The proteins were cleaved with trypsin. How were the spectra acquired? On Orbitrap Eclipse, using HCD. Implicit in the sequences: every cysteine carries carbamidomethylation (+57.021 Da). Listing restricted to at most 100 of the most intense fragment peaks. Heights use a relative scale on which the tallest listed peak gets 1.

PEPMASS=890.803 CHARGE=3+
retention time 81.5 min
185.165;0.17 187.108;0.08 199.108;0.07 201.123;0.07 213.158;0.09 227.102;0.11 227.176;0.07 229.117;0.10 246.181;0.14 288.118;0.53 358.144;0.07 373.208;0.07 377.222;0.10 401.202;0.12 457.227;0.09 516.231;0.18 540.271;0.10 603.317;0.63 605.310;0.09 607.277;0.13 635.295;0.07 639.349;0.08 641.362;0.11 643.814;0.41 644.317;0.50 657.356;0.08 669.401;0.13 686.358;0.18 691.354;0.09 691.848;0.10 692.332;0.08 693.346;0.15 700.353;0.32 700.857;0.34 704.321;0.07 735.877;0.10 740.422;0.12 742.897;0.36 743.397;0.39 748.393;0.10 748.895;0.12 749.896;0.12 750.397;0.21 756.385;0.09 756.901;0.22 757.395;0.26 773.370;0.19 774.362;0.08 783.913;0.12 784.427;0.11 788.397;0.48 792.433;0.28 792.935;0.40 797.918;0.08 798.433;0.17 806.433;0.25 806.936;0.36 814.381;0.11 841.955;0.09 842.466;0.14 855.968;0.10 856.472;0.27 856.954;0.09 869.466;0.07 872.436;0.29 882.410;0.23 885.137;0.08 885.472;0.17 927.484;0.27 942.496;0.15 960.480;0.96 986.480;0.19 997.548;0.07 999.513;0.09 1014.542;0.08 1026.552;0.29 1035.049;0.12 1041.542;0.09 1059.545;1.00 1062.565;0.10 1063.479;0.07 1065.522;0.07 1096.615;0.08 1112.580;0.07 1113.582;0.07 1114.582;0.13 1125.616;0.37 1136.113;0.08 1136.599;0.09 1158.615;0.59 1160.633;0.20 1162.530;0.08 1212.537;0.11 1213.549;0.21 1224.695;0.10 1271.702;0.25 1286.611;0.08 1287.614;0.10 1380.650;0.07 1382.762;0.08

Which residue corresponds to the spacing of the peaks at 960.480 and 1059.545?
Measured gap 99.065 versus residue mass 99.068: a match to valine (V).

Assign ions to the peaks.
mz,ion
246.181,y2+
377.222,y3+
603.317,y5+
788.397,y7+
960.480,y9+
1059.545,y10+
1158.615,y11+
1271.702,y12+
288.118,b3+
401.202,b4+
516.231,b5+
644.317,b6+
773.370,b7+
872.436,b8+
986.480,b9+
1114.582,b10+
1286.611,b12+
643.814,b12++
700.353,b13++
756.901,b14++
806.433,b15++
855.968,b16++
1041.542,y10-H2O+
635.295,b12-NH3++
691.354,b13-H2O++
691.848,b13-NH3++
748.393,b14-NH3++
797.918,b15-NH3++
373.208,a4+
885.137,prec-NH3+++
185.165,internal LV-CO
199.108,internal PE-CO
201.123,internal DL-CO
213.158,internal LV
227.102,internal PE
227.176,internal IL
229.117,internal DL
358.144,internal PEM
700.857,b13++ 13C
748.895,b14-NH3++ 13C
806.936,b15++ 13C
885.472,prec-NH3+++ 13C
1287.614,b12+ 13C

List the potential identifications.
{"TADLDKEVNKGDILVVATGQPEMVK": 0.99}

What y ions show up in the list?
y2, y3, y5, y7, y9, y10, y11 and y12.

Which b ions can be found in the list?
b3, b4, b5, b6, b7, b8, b9, b10, b12, b13, b14, b15 and b16.